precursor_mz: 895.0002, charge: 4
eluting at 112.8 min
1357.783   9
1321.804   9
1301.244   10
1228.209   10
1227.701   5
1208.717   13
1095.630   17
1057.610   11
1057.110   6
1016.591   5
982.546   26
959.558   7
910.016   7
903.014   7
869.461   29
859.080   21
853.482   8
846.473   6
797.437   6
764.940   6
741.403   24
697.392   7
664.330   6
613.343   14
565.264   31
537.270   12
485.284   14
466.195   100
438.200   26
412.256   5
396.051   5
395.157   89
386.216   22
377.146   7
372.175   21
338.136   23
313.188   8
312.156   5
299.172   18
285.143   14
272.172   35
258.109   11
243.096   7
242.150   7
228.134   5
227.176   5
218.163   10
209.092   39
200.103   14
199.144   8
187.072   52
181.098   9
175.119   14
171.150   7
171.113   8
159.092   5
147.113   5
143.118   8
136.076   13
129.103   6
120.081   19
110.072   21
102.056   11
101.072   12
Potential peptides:
1. (pyro)-QPEGAVVAQLFEVIHLALGHYLLILQQQVNPR	very strong
Modified residues: cyclisation to pyroglutamate on the N-terminus
Precursor error: +2.8 ppm
Explained intensity: 84%
Bond coverage: 21 of 31
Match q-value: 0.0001
From protein: Unhealthy ribosome biogenesis protein 2 homolog (URB2, Q14146)
Fragment assignments: 101.072 [imm Q], 102.056 [imm E], 110.072 [imm H], 120.081 [imm F], 136.076 [imm Y], 143.118 [internal AV-CO], 171.113 [internal AV], 171.150 [internal VV-CO], 175.119 [y1], 181.098 [a2], 187.072 [internal EG], 199.144 [internal VV], 200.103 [internal AQ], 209.092 [b2], 227.176 [internal LL], 228.134 [internal QV], 242.150 [internal QL], 258.109 [internal EGA], 272.172 [y2], 299.172 [internal VAQ], 313.188 [internal AQL], 338.136 [b3], 377.146 [b4-H2O], 386.216 [y3], 395.157 [b4], 412.256 [internal VAQL], 438.200 [a5], 466.195 [b5], 485.284 [y4], 537.270 [a6], 565.264 [b6], 613.343 [y5], 664.330 [b7], 741.403 [y6], 869.461 [y7], 982.546 [y8], 1057.110 [y18 2+], 1057.610 [y18 2+ M+1], 1095.630 [y9], 1208.717 [y10], 1227.701 [y21 2+], 1228.209 [y21 2+ M+1], 1301.244 [y22 2+], 1321.804 [y11], 1357.783 [y23 2+]

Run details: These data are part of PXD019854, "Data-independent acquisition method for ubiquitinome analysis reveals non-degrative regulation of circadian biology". Sample: Homo sapiens. Recorded for this sample: strain: U2OS; material: cells; treatment: MG132 (proteasome inhibitor); dose: 10 µM; time: 4 h; medium: DMEM with 10% fetal bovine serum; extract: diGly (K-ε-GG) antibody enrichment; fraction: pool P1. enzyme=trypsin. Spectra were acquired by HCD fragmentation; the instrument was Q Exactive.